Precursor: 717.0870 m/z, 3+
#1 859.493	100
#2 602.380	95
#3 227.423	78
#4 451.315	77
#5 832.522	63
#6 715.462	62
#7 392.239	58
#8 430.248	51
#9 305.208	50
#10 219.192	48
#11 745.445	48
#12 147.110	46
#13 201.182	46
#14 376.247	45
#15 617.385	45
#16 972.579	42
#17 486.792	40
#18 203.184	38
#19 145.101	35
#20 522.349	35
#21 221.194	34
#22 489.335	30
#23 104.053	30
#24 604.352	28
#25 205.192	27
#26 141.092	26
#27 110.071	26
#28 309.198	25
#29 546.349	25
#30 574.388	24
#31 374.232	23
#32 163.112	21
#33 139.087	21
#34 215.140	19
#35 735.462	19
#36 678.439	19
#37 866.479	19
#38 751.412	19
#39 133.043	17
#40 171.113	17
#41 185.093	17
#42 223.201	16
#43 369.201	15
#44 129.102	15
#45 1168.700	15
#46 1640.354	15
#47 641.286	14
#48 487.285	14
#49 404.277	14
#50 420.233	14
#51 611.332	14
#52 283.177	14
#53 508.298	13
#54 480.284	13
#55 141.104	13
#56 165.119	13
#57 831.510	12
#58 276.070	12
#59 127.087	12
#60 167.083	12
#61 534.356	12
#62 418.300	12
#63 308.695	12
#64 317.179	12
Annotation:
| m/z | ion |
|---|---|
| 104.053 | immonium M |
| 305.208 | tag ion |
| 376.247 | b1 |
| 451.315 | y1 |
| 489.335 | b2 |
| 522.349 | y2 |
| 546.349 | b3 |
| 617.385 | b4 |
| 678.439 | y4 |
| 735.462 | y5 |
| 745.445 | b5 |
| 832.522 | y6 |
| 859.493 | b6 |
| 972.579 | b7 |
| 1168.700 | b9-H2O |
Proposed sequence: (itraq8)-AIGAQNLLTMPGGVAK(itraq8)
Est. probability: 99%
Molecular formula: C81[13C]14H165N25[15N]2O26S
Calculated mass: 2148.2550 Da
Explained intensity: 34%
Cleavages seen: 12 of 15
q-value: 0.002
Neutral mass: 2148.239 Da
Residues the ladder does not order: L8-M10, G13-V14

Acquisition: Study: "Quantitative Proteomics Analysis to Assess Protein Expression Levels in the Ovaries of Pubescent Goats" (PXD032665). The sample was taken from Capra hircus. Sample conditions: strain: Anhui white goat; material: ovary; itraq mix: prepubertal and pubertal ovaries. The sample was digested using trypsin. These spectra were measured on Q Exactive HF.